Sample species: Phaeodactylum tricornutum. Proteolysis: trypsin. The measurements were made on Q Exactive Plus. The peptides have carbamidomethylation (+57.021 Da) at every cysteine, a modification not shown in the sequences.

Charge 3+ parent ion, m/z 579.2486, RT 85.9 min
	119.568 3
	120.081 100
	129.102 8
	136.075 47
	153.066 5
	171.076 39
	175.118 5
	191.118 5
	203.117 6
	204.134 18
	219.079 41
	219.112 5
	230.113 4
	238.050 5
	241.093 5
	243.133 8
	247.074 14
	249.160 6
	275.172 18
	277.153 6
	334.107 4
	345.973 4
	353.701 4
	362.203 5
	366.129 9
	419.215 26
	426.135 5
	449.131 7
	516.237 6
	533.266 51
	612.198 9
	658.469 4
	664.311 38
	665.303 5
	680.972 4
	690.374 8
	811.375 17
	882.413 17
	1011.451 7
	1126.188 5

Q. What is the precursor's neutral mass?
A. Computed: 1734.724 Da. Method: (m/z − 1.00728) × 3.

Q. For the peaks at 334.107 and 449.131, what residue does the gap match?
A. For a gap of 115.024, the match is aspartate (D), with residue mass 115.027.

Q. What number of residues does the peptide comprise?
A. A total of 16 residues.

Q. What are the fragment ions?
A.
| m/z | ion |
|---|---|
| 204.134 | y2 +GK |
| 275.172 | y3 +A |
| 362.203 | y4 +S |
| 533.266 | y6 +NG |
| 664.311 | y7 +M |
| 811.375 | y8 +F |
| 882.413 | y9 +A |
| 1011.451 | y10 +E |
| 247.074 | b2 +DM |
| 334.107 | b3 +S |
| 449.131 | b4 +D |
| 612.198 | b5 +Y |
| 129.102 | y1-H2O |
| 516.237 | y6-NH3 |
| 219.079 | a2 |
| 191.118 | internal AF-CO |
| 219.112 | internal AF |
| 243.133 | internal IE |
| 249.160 | internal YI-CO |
| 277.153 | internal YI |
| 366.129 | internal SDY |
| 120.081 | immonium F |
| 136.075 | immonium Y |

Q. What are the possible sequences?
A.
- DMSDYIEAFMNGSAGK 0.99

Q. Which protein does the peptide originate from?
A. GLNA, glutamine synthase (GLNA, B7G6Q6), residues 428 to 443.

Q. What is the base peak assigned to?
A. At m/z 120.081 the ion is immonium F, which denotes the immonium ion of phenylalanine.

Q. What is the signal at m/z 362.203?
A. The peak at m/z 362.203 belongs to y4, i.e. the last 4 residues (SAGK), charge 1+.

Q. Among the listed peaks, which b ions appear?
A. b2, b3, b4 and b5.